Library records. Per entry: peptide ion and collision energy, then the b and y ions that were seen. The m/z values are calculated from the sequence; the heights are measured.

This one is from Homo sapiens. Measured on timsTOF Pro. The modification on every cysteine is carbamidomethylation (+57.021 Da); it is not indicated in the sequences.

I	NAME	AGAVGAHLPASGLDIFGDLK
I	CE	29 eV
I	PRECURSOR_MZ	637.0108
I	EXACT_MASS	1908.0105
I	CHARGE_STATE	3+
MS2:
260.197;69 (y2)
432.245;45 (y4)
579.314;25 (y5)
609.317;42 (b14^2)
677.373;26 (b8)
692.398;6 (y6)
774.426;29 (b9)
805.930;52 (y16^2)
807.425;100 (y7)
855.465;50 (y17^2)
919.494;30 (y19^2)
920.509;45 (y8)
989.516;12 (b12)
1064.562;21 (y10)
1102.600;43 (b13)
1135.599;30 (y11)
1232.652;43 (y12)

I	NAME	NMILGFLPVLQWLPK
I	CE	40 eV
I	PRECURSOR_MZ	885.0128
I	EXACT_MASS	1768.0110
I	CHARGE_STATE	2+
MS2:
357.250;30 (y3)
359.175;51 (b3)
472.259;56 (b4)
529.280;52 (b5)
676.349;100 (b6)
784.472;58 (y6)
789.433;44 (b7)
980.593;46 (y8)
985.554;59 (b9)
1093.677;50 (y9)
1297.767;52 (y11)
1410.851;39 (y12)

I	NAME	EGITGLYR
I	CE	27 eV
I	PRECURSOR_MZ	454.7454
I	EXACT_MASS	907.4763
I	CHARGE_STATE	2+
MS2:
338.182;27 (y2)
451.266;34 (y3)
508.288;95 (y4)
609.336;100 (y5)
722.420;32 (y6)
779.441;20 (y7)

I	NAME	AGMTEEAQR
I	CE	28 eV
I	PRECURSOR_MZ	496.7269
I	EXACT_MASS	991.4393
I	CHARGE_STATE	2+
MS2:
361.154;35 (b4)
374.215;43 (y3)
503.257;47 (y4)
632.300;100 (y5)
733.348;62 (y6)
864.388;36 (y7)
921.409;24 (y8)

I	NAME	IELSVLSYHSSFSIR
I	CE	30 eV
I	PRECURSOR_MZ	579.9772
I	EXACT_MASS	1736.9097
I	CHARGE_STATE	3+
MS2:
417.217;98 (y7^2)
542.265;69 (y9^2)
598.807;100 (y10^2)
691.857;60 (y12^2)
696.367;44 (y6)
748.399;84 (y13^2)
812.920;51 (y14^2)
833.426;39 (y7)